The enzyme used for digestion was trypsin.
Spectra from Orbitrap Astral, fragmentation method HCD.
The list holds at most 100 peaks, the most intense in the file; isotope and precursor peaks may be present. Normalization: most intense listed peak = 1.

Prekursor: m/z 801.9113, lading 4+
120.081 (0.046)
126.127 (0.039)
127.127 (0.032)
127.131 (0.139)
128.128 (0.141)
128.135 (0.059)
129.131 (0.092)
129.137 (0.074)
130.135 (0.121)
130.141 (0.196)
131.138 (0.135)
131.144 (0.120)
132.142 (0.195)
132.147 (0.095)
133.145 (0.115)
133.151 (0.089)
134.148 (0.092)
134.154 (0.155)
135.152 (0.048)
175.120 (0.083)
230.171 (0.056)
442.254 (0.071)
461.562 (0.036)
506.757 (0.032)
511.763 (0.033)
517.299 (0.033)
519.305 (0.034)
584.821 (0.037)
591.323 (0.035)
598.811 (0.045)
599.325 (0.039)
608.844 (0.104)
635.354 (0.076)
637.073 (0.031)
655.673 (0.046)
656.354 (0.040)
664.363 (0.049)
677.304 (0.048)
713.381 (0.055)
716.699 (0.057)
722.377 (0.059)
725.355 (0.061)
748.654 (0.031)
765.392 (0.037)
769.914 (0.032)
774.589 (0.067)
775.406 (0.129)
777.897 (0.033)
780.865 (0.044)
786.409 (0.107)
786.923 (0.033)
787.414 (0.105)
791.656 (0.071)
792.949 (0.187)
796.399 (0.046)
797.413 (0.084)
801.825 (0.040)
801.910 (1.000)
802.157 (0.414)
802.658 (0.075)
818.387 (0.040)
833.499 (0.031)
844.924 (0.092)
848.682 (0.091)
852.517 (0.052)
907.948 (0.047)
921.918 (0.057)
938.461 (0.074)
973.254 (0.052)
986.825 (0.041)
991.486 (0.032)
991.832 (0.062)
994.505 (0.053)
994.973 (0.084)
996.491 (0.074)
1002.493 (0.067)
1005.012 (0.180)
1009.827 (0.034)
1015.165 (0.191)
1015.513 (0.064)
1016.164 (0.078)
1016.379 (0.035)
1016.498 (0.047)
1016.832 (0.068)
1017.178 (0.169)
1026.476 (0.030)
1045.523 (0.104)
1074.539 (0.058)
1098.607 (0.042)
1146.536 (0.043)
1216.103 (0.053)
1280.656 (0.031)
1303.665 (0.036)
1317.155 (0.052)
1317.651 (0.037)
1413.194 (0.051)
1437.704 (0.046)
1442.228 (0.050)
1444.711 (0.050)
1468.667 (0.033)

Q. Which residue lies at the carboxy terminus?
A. R, arginine.

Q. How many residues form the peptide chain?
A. The peptide is 25 residues long.

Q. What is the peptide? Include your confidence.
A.
* [+304.2071]-SYTGPTERPPNEPEETPVQRPSLYR (0.99)

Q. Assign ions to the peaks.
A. 175.120 y1 | 635.354 y5 | 608.844 y10²⁺ | 786.409 y13²⁺ | 907.948 y15²⁺ | 1005.012 y17²⁺ | 722.377 y18³⁺ | 765.392 y19³⁺ | 938.461 y24³⁺ | 656.354 b3 | 713.381 b4 | 598.811 b8²⁺ | 994.973 b15²⁺ | 1045.523 b16²⁺ | 1098.607 y9-NH3 | 664.363 y11-H2O²⁺ | 777.897 y13-NH3²⁺ | 996.491 y17-NH3²⁺ | 1074.539 y18-NH3²⁺ | 1317.155 y23-NH3²⁺ | 797.413 p-H2O⁴⁺ | 801.910 p⁴⁺ | 126.127 reporter | 127.127 reporter | 127.131 reporter | 128.128 reporter | 128.135 reporter | 129.131 reporter | 129.137 reporter | 130.135 reporter | 130.141 reporter | 131.138 reporter | 131.144 reporter | 132.142 reporter | 132.147 reporter | 133.145 reporter | 133.151 reporter | 134.148 reporter | 134.154 reporter | 135.152 reporter | 802.157 p⁴⁺ M+1 | 1317.651 y23-NH3²⁺ M+1

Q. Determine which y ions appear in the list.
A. y1, y5, y10, y13, y15, y17, y18, y19 and y24.

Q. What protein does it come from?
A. Acylglycerol kinase, mitochondrial (AGK, Q53H12), residues 253 to 277.